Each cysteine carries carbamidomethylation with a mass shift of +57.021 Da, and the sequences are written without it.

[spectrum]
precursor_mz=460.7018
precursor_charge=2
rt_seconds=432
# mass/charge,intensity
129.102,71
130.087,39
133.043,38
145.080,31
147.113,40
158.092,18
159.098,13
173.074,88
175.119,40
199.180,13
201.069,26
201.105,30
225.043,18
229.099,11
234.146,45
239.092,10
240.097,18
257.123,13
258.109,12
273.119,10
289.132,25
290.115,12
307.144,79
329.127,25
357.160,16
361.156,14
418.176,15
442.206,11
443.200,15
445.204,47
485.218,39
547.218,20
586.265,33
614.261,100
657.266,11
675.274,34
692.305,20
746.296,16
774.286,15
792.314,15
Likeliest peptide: unknown
Precursor neutral mass: 919.389 Da

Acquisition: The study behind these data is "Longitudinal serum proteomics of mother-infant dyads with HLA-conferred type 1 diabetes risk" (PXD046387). The sample derives from Homo sapiens. Recorded for this sample: material: cord blood serum; clinical group: HLA-conferred type 1 diabetes risk; time: birth. Proteins were proteolysed with trypsin. The instrument was Q Exactive HF, and the fragmentation method was HCD.